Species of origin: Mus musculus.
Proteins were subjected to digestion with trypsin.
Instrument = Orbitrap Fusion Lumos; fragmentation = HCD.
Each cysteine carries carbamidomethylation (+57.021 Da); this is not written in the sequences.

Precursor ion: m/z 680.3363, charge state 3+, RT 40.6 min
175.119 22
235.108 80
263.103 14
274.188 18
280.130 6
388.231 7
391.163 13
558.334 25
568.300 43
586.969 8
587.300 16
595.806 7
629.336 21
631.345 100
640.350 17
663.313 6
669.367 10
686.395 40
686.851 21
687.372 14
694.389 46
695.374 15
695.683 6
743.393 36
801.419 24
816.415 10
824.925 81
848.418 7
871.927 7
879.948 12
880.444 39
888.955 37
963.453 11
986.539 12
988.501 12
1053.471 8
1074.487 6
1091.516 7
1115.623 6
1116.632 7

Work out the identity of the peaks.
175.119 y1; 274.188 y2; 388.231 y3; 558.334 y5; 686.395 y6; 801.419 y7; 986.539 y9; 629.336 y11++; 686.851 y12++; 743.393 y13++; 824.925 y14++; 888.955 y15++; 263.103 b2; 391.163 b3; 1053.471 b8; 669.367 y6-NH3; 816.415 y14-NH3++; 879.948 y15-H2O++; 880.444 y15-NH3++; 235.108 a2

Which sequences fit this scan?
  DFQYIDRDGKDQGINVR (confident)